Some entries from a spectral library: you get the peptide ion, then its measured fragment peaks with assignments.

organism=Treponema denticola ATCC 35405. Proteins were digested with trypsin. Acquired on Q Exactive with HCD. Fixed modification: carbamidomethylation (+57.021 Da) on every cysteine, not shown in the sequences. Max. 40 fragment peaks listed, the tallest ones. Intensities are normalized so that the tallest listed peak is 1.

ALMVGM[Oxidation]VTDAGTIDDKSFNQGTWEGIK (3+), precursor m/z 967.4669
mz:124.040 ab:0.11
mz:129.102 ab:0.30 [y1-H2O]
mz:130.087 ab:0.11 [y1-NH3]
mz:147.113 ab:0.24 [y1]
mz:157.134 ab:0.69 [a2]
mz:158.101 ab:0.07
mz:159.092 ab:0.10 [Imm-W]
mz:185.129 ab:1.00 [b2]
mz:188.038 ab:0.10
mz:203.121 ab:0.32 [internal MV-CO]
mz:205.064 ab:0.32 [internal GM[Oxidation]]
mz:231.116 ab:0.09 [internal MV]
mz:240.134 ab:0.08
mz:271.148 ab:0.42
mz:288.140 ab:0.14 [internal MVG]
mz:304.133 ab:0.30 [internal VGM[Oxidation]]
mz:316.170 ab:0.48 [b3]
mz:317.218 ab:0.36 [y3]
mz:327.129 ab:0.08
mz:345.141 ab:0.08 [internal TDAG]
mz:428.178 ab:0.12
mz:435.173 ab:0.09 [internal MVGM[Oxidation]]
mz:446.260 ab:0.19 [y4]
mz:527.243 ab:0.08
mz:632.342 ab:0.19 [y5]
mz:790.412 ab:0.25 [y7]
mz:901.443 ab:0.08 [y8-NH3]
mz:918.468 ab:0.09 [y8]
mz:948.463 ab:0.09 [y17²⁺]
mz:983.981 ab:0.12 [y18²⁺]
mz:1032.509 ab:0.18 [y9]
mz:1092.018 ab:0.13 [y20²⁺]
mz:1179.583 ab:0.14 [y10]
mz:1211.581 ab:0.08
mz:1266.614 ab:0.28 [y11]
mz:1394.708 ab:0.14 [y12]
mz:1509.732 ab:0.12 [y13]
mz:1624.762 ab:0.17 [y14]
mz:1737.846 ab:0.08 [y15]
mz:1895.920 ab:0.08 [y17]
Confidence in the match: 98%

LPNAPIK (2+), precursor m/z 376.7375
mz:120.081 ab:0.41
mz:126.055 ab:0.09
mz:129.102 ab:1.00 [y1-H2O]
mz:130.086 ab:0.76 [y1-NH3]
mz:136.076 ab:0.29
mz:136.087 ab:0.08
mz:147.113 ab:0.99 [y1]
mz:158.092 ab:0.11
mz:167.082 ab:0.10
mz:169.097 ab:0.09 [internal AP]
mz:169.133 ab:0.11
mz:171.113 ab:0.17
mz:175.119 ab:0.34
mz:183.149 ab:0.82 [a2]
mz:195.113 ab:0.11
mz:197.129 ab:0.11
mz:199.107 ab:0.10
mz:209.104 ab:0.07
mz:211.144 ab:0.39 [b2]
mz:212.103 ab:0.44 [internal PN]
mz:231.126 ab:0.09
mz:260.197 ab:0.16 [y2]
mz:266.114 ab:0.08
mz:277.165 ab:0.11
mz:283.140 ab:0.64 [internal PNA]
mz:294.182 ab:0.20
mz:311.137 ab:0.11
mz:311.682 ab:0.07 [y6-NH3²⁺]
mz:312.192 ab:0.24
mz:320.195 ab:0.32 [y6²⁺]
mz:335.171 ab:0.09
mz:343.235 ab:0.27
mz:357.250 ab:0.79 [y3]
mz:380.193 ab:0.16 [internal PNAP]
mz:428.288 ab:0.29 [y4]
mz:440.287 ab:0.91
mz:465.284 ab:0.08
mz:525.305 ab:0.13 [y5-NH3]
mz:542.330 ab:0.40 [y5]
mz:639.384 ab:0.40 [y6]
Confidence in the match: 99%

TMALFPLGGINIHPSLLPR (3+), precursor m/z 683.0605
mz:120.081 ab:0.81 [Imm-F]
mz:129.102 ab:0.33
mz:136.076 ab:0.30
mz:146.097 ab:0.27
mz:147.113 ab:0.16
mz:157.097 ab:0.50
mz:157.134 ab:0.16
mz:159.092 ab:0.12
mz:162.092 ab:0.53
mz:175.119 ab:0.36 [y1]
mz:183.149 ab:0.41 [internal PL-CO]
mz:185.165 ab:0.13
mz:201.123 ab:0.12 [internal SL]
mz:205.101 ab:0.65 [a2]
mz:211.144 ab:0.25 [internal PL]
mz:217.134 ab:0.15
mz:228.134 ab:0.17 [internal IN]
mz:233.096 ab:1.00 [b2]
mz:255.145 ab:0.14 [y2-NH3]
mz:268.164 ab:0.12 [internal PLG]
mz:272.172 ab:0.21 [y2]
mz:304.133 ab:0.92 [b3]
mz:309.160 ab:0.83
mz:325.187 ab:0.25 [internal PLGG]
mz:337.155 ab:0.21
mz:451.199 ab:0.14
mz:498.340 ab:0.13 [y4]
mz:535.291 ab:0.14
mz:552.320 ab:0.12
mz:637.377 ab:0.17 [y12²⁺]
mz:665.404 ab:0.11 [y6-NH3]
mz:686.422 ab:0.26
mz:742.444 ab:0.15 [y14²⁺]
mz:786.494 ab:0.17
mz:802.461 ab:0.13 [y7-NH3]
mz:819.483 ab:0.58 [y7]
mz:932.566 ab:0.13 [y8]
mz:1028.594 ab:0.34 [y9-H2O]
mz:1046.611 ab:0.32 [y9]
mz:1273.740 ab:0.27 [y12]
Confidence in the match: 90%

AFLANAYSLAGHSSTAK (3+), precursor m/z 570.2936
mz:120.081 ab:1.00 [Imm-F]
mz:129.102 ab:0.67 [y1-H2O]
mz:130.086 ab:0.29 [y1-NH3]
mz:136.076 ab:0.31 [Imm-Y]
mz:143.118 ab:0.08
mz:147.113 ab:0.41 [y1]
mz:157.134 ab:0.10 [internal LA-CO]
mz:158.092 ab:0.15 [internal AN-CO]
mz:173.129 ab:0.09
mz:175.119 ab:0.18
mz:185.129 ab:0.09 [internal LA]
mz:185.165 ab:0.13
mz:186.087 ab:0.30 [internal AN]
mz:191.118 ab:0.70 [a2]
mz:197.129 ab:0.08
mz:200.140 ab:0.08 [y2-H2O]
mz:215.139 ab:0.21
mz:219.113 ab:0.38 [b2]
mz:253.093 ab:0.12
mz:257.125 ab:0.13 [internal ANA]
mz:297.156 ab:0.09
mz:299.172 ab:0.09 [internal LAN]
mz:317.218 ab:0.23
mz:343.162 ab:0.13
mz:367.203 ab:0.08
mz:428.252 ab:0.10
mz:477.207 ab:0.08
mz:489.268 ab:0.20
mz:492.296 ab:0.08
mz:493.268 ab:0.09
mz:602.353 ab:0.28
mz:687.343 ab:0.18 [y7]
mz:701.419 ab:0.12
mz:753.379 ab:0.17
mz:758.380 ab:0.23 [y8]
mz:871.463 ab:0.10 [y9]
mz:953.495 ab:0.11
mz:958.495 ab:0.22 [y10]
mz:1010.517 ab:0.37
mz:1121.560 ab:0.10 [y11]
Confidence in the match: 99%